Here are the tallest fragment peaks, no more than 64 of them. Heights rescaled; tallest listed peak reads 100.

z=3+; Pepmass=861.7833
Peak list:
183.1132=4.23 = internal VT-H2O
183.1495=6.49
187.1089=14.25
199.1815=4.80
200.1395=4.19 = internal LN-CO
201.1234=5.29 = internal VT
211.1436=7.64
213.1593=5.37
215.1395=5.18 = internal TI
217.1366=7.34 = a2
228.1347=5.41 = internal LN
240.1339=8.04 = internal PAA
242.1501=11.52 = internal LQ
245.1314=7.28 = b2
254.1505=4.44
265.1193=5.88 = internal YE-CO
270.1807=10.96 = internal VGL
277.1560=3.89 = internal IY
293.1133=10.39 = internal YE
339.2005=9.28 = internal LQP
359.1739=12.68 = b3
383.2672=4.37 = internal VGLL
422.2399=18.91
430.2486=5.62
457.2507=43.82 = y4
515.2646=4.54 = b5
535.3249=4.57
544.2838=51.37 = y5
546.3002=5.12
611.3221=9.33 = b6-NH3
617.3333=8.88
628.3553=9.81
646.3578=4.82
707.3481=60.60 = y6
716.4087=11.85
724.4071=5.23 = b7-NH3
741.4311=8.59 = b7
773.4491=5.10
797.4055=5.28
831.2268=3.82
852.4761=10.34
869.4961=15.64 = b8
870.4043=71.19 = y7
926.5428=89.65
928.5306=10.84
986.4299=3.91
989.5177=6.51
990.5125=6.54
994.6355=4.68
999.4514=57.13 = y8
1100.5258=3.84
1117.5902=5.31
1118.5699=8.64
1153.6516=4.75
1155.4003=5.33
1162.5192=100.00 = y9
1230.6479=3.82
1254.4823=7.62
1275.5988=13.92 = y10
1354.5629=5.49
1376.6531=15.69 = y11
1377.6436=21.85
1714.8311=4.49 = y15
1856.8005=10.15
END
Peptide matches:
* MLNVGLLQPAAVTIYEYYSPNAR [firm]
Share of listed intensity explained: 63%
Bonds covered: 13 of 22
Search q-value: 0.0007
Protein match: Complement C3a.1 precursor (c3a.1, A0A8M1P7C1)
Location: 1448-1470
Protein's organism: Danio rerio

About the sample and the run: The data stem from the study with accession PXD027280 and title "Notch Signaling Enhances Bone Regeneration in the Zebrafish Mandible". The biological source of the sample is Danio rerio. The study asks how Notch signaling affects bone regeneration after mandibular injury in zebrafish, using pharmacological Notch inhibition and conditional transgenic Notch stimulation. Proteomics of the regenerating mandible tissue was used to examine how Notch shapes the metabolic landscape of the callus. Conditions of this sample: material: regenerating mandible tissue. The digest was prepared with trypsin. The mass spectrometer was Q Exactive HF. Processing: isotope clusters collapsed and converted to charge 1; other peaks left as measured.